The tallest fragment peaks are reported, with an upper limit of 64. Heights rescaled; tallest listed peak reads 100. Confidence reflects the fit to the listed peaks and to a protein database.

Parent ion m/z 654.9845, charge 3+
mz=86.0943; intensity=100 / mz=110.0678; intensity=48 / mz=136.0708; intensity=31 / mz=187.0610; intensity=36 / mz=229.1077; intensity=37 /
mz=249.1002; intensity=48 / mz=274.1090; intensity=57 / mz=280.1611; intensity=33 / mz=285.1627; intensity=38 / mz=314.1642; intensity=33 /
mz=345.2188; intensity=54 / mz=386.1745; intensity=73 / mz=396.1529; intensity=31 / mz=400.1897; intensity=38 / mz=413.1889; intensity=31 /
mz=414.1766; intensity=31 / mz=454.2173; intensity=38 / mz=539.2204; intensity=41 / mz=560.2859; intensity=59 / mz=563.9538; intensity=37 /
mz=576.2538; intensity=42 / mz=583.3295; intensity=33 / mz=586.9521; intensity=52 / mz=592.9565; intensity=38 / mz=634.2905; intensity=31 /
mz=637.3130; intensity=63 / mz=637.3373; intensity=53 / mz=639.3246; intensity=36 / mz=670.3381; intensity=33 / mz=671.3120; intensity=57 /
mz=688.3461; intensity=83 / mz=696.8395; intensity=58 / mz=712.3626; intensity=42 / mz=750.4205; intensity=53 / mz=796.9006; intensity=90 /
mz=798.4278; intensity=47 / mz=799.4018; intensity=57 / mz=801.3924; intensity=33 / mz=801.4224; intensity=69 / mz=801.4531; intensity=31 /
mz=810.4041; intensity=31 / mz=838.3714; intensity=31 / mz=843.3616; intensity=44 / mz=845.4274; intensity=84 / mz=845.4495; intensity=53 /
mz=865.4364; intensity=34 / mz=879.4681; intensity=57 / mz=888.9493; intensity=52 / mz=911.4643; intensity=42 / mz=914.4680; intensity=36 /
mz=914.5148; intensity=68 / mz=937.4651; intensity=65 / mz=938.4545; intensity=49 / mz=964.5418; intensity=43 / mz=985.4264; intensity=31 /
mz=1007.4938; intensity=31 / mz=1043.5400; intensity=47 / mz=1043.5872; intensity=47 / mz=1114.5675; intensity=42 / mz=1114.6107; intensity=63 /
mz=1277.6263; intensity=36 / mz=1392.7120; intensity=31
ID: ADSPSIDYAELLQHFEK (secure)
Molecular formula: C88H131N21O30; Matched intensity: 35%; Bond coverage: 11 of 16; Source protein: Protein VAC14 homolog (VAC14, Q08AM6); Position in protein: 741-757; Taxon: Homo sapiens; Residues the ladder does not order: A1-D2, S5-I6, H14-K17
Assigned peaks:
mz=86.0943; intensity=100; assignment=L/I immonium / mz=110.0678; intensity=48; assignment=? / mz=136.0708; intensity=31; assignment=? / mz=187.0610; intensity=36; assignment=? / mz=229.1077; intensity=37; assignment=? /
mz=249.1002; intensity=48; assignment=? / mz=274.1090; intensity=57; assignment=? / mz=280.1611; intensity=33; assignment=? / mz=285.1627; intensity=38; assignment=? / mz=314.1642; intensity=33; assignment=? /
mz=345.2188; intensity=54; assignment=? / mz=386.1745; intensity=73; assignment=? / mz=396.1529; intensity=31; assignment=? / mz=400.1897; intensity=38; assignment=? / mz=413.1889; intensity=31; assignment=? /
mz=414.1766; intensity=31; assignment=internal HFE / mz=454.2173; intensity=38; assignment=? / mz=539.2204; intensity=41; assignment=? / mz=560.2859; intensity=59; assignment=y4 / mz=563.9538; intensity=37; assignment=y14 3+ /
mz=576.2538; intensity=42; assignment=? / mz=583.3295; intensity=33; assignment=? / mz=586.9521; intensity=52; assignment=? / mz=592.9565; intensity=38; assignment=? / mz=634.2905; intensity=31; assignment=? /
mz=637.3130; intensity=63; assignment=? / mz=637.3373; intensity=53; assignment=? / mz=639.3246; intensity=36; assignment=y10 2+ / mz=670.3381; intensity=33; assignment=y5-H2O / mz=671.3120; intensity=57; assignment=y5-NH3 /
mz=688.3461; intensity=83; assignment=y5 / mz=696.8395; intensity=58; assignment=y11 2+ / mz=712.3626; intensity=42; assignment=? / mz=750.4205; intensity=53; assignment=? / mz=796.9006; intensity=90; assignment=y13 2+ /
mz=798.4278; intensity=47; assignment=? / mz=799.4018; intensity=57; assignment=? / mz=801.3924; intensity=33; assignment=? / mz=801.4224; intensity=69; assignment=y6 / mz=801.4531; intensity=31; assignment=? /
mz=810.4041; intensity=31; assignment=? / mz=838.3714; intensity=31; assignment=? / mz=843.3616; intensity=44; assignment=? / mz=845.4274; intensity=84; assignment=y14 2+ / mz=845.4495; intensity=53; assignment=? /
mz=865.4364; intensity=34; assignment=? / mz=879.4681; intensity=57; assignment=? / mz=888.9493; intensity=52; assignment=y15 2+ / mz=911.4643; intensity=42; assignment=? / mz=914.4680; intensity=36; assignment=? /
mz=914.5148; intensity=68; assignment=y7 / mz=937.4651; intensity=65; assignment=y16-H2O 2+ / mz=938.4545; intensity=49; assignment=? / mz=964.5418; intensity=43; assignment=? / mz=985.4264; intensity=31; assignment=? /
mz=1007.4938; intensity=31; assignment=? / mz=1043.5400; intensity=47; assignment=y8 / mz=1043.5872; intensity=47; assignment=? / mz=1114.5675; intensity=42; assignment=? / mz=1114.6107; intensity=63; assignment=y9 /
mz=1277.6263; intensity=36; assignment=? / mz=1392.7120; intensity=31; assignment=?

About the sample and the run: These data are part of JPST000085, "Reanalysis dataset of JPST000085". The sample was sourced from Homo sapiens. Recorded for this sample: strain: 585A1 induced pluripotent stem cell line; material: cells. The protease used was trypsin. MS instrument: TripleTOF 5600.